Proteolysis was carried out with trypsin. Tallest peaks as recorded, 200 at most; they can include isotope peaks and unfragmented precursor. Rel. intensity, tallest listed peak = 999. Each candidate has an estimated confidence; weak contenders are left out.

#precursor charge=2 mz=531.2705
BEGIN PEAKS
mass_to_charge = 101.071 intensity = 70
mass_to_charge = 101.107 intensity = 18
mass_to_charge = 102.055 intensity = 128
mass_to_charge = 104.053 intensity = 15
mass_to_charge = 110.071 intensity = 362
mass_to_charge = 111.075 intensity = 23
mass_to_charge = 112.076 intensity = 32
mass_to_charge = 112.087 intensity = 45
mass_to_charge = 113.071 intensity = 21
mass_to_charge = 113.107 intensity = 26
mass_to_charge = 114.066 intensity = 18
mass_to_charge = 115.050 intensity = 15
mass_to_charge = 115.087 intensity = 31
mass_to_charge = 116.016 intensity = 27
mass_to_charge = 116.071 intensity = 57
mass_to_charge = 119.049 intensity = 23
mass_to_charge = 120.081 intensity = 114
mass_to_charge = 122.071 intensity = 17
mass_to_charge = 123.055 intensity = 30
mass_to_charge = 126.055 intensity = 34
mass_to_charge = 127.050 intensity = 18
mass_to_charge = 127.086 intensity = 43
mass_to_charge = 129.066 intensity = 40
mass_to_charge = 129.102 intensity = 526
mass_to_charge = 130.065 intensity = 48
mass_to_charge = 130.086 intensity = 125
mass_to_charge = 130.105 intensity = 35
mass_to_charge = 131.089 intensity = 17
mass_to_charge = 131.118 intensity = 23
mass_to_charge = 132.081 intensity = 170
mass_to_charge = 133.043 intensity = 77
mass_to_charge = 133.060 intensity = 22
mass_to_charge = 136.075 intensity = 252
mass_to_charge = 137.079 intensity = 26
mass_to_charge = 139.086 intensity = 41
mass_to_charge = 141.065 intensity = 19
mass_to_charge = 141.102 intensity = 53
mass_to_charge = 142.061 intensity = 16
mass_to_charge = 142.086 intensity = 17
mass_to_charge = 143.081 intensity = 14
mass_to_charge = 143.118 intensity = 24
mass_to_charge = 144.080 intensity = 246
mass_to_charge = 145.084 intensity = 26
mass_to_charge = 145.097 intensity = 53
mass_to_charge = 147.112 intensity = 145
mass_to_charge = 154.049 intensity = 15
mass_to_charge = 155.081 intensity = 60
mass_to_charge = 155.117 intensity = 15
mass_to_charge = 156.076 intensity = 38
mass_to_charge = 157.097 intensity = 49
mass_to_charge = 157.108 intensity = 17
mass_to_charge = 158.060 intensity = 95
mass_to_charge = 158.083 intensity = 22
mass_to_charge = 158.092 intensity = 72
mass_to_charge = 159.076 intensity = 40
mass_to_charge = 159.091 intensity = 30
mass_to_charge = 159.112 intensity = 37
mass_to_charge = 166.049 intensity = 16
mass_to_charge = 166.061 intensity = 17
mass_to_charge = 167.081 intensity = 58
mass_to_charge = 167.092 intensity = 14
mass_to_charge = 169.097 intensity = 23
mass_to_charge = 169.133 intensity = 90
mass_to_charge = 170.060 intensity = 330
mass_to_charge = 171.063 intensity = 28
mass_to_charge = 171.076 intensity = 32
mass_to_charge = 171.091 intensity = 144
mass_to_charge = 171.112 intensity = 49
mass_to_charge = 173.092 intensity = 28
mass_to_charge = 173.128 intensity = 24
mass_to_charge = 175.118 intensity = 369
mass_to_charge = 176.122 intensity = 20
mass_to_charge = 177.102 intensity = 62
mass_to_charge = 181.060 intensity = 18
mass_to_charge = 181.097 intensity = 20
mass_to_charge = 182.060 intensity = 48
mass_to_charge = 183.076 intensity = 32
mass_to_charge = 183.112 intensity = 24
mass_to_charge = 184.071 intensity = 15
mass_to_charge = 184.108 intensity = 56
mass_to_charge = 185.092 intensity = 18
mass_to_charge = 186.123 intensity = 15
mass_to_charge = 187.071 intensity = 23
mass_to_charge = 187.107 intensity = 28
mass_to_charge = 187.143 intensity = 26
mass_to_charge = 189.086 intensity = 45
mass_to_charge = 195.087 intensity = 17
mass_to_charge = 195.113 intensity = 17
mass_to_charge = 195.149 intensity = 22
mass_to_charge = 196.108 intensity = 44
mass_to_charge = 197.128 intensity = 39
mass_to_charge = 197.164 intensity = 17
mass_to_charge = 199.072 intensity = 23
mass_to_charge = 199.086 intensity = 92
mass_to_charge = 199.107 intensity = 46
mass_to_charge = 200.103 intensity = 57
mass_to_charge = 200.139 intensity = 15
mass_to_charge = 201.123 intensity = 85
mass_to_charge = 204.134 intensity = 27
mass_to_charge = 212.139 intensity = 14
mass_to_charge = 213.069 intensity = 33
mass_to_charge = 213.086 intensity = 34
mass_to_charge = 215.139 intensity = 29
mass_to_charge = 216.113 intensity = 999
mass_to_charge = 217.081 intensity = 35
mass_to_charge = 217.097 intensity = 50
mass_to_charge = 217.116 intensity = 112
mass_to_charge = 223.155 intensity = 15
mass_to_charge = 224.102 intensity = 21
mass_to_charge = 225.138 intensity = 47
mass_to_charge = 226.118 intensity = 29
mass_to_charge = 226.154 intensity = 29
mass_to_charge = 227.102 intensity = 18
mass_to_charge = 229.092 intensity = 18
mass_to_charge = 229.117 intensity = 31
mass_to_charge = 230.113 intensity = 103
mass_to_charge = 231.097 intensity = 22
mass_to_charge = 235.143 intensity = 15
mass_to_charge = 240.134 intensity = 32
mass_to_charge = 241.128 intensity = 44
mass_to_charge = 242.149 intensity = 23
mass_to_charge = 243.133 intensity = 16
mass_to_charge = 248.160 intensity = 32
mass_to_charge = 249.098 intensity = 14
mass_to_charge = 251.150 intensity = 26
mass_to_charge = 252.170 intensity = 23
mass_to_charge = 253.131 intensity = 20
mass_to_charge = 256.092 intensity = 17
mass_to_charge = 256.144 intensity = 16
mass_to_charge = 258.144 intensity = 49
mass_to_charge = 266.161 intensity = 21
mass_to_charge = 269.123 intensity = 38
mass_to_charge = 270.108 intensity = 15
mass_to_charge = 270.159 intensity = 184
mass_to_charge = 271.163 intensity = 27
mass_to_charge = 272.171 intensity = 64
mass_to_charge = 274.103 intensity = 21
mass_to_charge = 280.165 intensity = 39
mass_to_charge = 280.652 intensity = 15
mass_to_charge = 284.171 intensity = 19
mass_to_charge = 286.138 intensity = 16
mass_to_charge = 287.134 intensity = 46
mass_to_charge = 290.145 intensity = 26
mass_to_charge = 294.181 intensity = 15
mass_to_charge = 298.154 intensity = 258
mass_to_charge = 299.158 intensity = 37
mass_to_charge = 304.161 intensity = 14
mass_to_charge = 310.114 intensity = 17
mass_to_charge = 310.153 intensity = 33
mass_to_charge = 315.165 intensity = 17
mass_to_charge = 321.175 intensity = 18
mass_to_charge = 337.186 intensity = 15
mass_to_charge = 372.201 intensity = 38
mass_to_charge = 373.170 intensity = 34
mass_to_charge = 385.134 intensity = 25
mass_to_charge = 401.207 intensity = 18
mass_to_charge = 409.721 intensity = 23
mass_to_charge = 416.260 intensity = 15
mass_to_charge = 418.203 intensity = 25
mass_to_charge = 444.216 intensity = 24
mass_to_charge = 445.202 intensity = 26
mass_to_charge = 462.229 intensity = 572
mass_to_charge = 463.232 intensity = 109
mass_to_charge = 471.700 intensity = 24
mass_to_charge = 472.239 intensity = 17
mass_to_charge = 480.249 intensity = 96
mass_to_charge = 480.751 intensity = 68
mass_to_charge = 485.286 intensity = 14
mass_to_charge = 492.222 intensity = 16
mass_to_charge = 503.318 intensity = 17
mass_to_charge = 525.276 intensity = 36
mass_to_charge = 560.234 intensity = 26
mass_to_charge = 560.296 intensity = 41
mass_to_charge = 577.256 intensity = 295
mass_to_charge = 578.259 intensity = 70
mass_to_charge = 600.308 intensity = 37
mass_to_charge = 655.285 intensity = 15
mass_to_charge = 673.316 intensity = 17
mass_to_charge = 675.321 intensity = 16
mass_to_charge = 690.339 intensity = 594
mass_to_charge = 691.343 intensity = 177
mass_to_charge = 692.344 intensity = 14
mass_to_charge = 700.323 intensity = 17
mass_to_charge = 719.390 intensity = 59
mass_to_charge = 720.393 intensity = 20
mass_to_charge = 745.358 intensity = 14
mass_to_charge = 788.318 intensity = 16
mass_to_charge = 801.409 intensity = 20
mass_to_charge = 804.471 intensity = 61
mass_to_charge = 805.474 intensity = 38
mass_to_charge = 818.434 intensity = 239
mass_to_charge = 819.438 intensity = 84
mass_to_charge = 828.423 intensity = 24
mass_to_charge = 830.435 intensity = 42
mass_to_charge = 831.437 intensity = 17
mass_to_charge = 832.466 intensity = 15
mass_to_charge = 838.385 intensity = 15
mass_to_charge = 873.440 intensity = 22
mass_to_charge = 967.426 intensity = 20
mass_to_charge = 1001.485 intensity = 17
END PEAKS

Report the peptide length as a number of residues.
It has 8 residues.

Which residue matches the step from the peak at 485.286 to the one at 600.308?
Gap: 115.022 | Match: aspartate (D) | Residue mass: 115.027

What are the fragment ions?
175.12 is y1+; 304.16 is y2+; 462.23 is y4+; 577.26 is y5+; 690.34 is y6+; 818.43 is y7+; 409.72 is y7++; 372.20 is b2+; 485.29 is b3+; 600.31 is b4+; 444.22 is b7++; 157.11 is y1-H2O+; 158.09 is y1-NH3+; 287.13 is y2-NH3+; 445.20 is y4-NH3+; 560.23 is y5-NH3+; 673.32 is y6-NH3+; 801.41 is y7-NH3+; 401.21 is y7-NH3++; 216.11 is a1+; 256.09 is int. DGT-H2O; 274.10 is int. DGT; 286.14 is int. IDG; 101.11 is imm. K; 102.06 is imm. E; 112.09 is imm. R-NH3; 159.09 is imm. W; 176.12 is y1+ 13C; 217.12 is a1+ 13C; 463.23 is y4+ 13C; 578.26 is y5+ 13C; 691.34 is y6+ 13C; 692.34 is y6+ 13C2; 819.44 is y7+ 13C

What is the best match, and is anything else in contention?
[Carbamidomethyl]-WKIDGTER [probable]

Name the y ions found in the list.
y1, y2, y4, y5, y6 and y7.

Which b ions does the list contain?
b2, b3, b4 and b7.

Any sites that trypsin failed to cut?
No cut occurred after K2, so the count is 1.

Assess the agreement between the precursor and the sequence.
Since the calculated m/z is 531.2724, the error works out to -3.5 ppm.